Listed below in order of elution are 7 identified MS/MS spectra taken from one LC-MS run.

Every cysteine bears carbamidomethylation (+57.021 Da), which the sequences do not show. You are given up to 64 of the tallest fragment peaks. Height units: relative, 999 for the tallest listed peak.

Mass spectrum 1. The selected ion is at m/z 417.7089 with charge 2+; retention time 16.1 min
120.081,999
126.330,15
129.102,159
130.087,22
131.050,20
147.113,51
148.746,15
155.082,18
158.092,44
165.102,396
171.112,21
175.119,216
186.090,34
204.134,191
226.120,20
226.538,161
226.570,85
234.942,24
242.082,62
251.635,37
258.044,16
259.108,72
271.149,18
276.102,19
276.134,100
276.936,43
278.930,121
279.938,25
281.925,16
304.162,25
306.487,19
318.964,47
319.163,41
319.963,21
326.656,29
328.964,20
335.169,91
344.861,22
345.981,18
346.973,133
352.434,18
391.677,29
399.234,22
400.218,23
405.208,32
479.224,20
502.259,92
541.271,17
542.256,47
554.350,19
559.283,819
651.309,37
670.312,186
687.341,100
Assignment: FQGPTER (prob. 99%)
Error: +0.1 ppm | Share of listed intensity explained: 59% | Measured neutral mass: 833.403 Da
Identified fragments:
175.119 y1 +R
304.162 y2 +E
405.208 y3 +T
502.259 y4 +P
251.635 y4^2
559.283 y5 +G
687.341 y6 +Q
276.134 b2 +FQ
158.092 y1-NH3
541.271 y5-H2O
542.256 y5-NH3
670.312 y6-NH3
335.169 y6-H2O^2
259.108 b2-NH3
155.082 int GP
120.081 imm. F

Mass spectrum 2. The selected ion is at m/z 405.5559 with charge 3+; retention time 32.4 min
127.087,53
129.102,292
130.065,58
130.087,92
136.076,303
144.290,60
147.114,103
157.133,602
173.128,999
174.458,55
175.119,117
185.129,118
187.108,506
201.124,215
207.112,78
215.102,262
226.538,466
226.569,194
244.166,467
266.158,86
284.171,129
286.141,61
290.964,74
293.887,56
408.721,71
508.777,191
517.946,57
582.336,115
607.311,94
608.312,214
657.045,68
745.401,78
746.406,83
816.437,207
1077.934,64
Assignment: AIDVAYANIHK (prob. 99%)
Error: +0.3 ppm | Share of listed intensity explained: 32% | Measured neutral mass: 1213.646 Da
Identified fragments:
147.114 y1 +K
284.171 y2 +H
582.336 y5 +ANI
745.401 y6 +Y
816.437 y7 +A
408.721 y7^2
185.129 b2 +AI
129.102 y1-H2O
130.087 y1-NH3
157.133 a2
286.141 int DVA
136.076 imm. Y

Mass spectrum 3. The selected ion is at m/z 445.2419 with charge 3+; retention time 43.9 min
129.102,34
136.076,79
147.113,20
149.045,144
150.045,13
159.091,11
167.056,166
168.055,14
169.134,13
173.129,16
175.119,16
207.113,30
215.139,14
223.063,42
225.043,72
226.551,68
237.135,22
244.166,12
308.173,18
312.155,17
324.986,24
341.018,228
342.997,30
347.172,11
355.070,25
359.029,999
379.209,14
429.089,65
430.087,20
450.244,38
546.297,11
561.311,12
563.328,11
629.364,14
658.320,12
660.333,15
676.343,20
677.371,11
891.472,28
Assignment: IESISKDWISR (prob. 90%)
Error: +0.1 ppm | Share of listed intensity explained: 5% | Measured neutral mass: 1332.704 Da
Identified fragments:
175.119 y1 +R
561.311 y4 +WIS
676.343 y5 +D
891.472 y7 +SK
546.297 y9^2 +SI
312.155 b3-H2O
215.139 a2
159.091 imm. W

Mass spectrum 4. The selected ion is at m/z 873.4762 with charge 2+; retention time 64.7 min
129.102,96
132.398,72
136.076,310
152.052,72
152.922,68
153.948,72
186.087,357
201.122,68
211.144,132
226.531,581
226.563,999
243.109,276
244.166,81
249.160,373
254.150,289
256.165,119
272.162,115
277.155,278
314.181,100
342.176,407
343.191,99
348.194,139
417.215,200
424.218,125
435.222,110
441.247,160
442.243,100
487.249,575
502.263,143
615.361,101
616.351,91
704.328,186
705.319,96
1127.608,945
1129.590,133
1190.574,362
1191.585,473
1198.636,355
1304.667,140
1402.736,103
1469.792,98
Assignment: YIASLAPNSTLLGSNPK (prob. 90%)
Error: +1.1 ppm | Share of listed intensity explained: 37% | Measured neutral mass: 1744.938 Da
Identified fragments:
244.166 y2 +PK
502.263 y5 +GSN
1127.608 y11
1198.636 y12 +A
1469.792 y15 +ASL
277.155 b2 +YI
348.194 b3 +A
435.222 b4 +S
129.102 y1-H2O
417.215 b4-H2O
249.160 a2
254.150 int IAS-H2O
272.162 int IAS
136.076 imm. Y

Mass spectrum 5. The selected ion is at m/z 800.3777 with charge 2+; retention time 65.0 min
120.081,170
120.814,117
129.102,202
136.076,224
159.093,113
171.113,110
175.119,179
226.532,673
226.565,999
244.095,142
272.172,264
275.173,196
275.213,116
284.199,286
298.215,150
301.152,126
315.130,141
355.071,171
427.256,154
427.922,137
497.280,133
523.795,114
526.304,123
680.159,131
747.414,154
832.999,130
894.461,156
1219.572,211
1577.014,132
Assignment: QDAYDLM[Oxidation]TGAFVPR (prob. 90%)
Error: +0.6 ppm | Share of listed intensity explained: 24% | Measured neutral mass: 1598.741 Da
Identified fragments:
175.119 y1 +R
272.172 y2 +P
747.414 y7
894.461 y8 +M[Oxidation]
244.095 b2 +QD
315.130 b3 +A
120.081 imm. F
136.076 imm. Y

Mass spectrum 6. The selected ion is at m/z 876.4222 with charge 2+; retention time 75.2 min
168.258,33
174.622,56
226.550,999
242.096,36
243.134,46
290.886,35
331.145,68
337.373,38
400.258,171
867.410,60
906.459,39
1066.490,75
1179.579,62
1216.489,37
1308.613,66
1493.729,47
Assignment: QMALEICEETFPGVK (prob. 90%)
Error: +1.6 ppm | Share of listed intensity explained: 31% | Measured neutral mass: 1750.830 Da
Identified fragments:
400.258 y4
906.459 y8
1066.490 y9 +C
1179.579 y10 +I
1308.613 y11 +E
331.145 b3 +QMA
242.096 b2-H2O
867.410 p-H2O^2

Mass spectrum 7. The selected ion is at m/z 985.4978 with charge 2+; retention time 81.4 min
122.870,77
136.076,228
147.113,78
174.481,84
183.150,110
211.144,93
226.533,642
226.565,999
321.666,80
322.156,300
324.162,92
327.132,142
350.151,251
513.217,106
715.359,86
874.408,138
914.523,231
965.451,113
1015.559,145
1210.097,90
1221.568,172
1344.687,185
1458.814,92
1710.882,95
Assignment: WYYLSNQTPDEVTLIK (prob. 90%)
Error: -1.1 ppm | Share of listed intensity explained: 33% | Measured neutral mass: 1968.981 Da
Identified fragments:
147.113 y1 +K
914.523 y8
1015.559 y9 +T
1344.687 y12 +SNQ
350.151 b2 +WY
513.217 b3 +Y
322.156 a2
136.076 imm. Y

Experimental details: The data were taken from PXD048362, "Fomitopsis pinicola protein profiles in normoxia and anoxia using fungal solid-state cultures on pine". Species sampled: Fomitopsis pinicola. Proteins run briefly into SDS-PAGE, excised as a single band, trypsin digested; peptides analysed by LC-MS/MS on an Orbitrap (Q-Exactive HF / Exploris 480). Cleavage enzyme: trypsin. These spectra were measured on Orbitrap Exploris 480.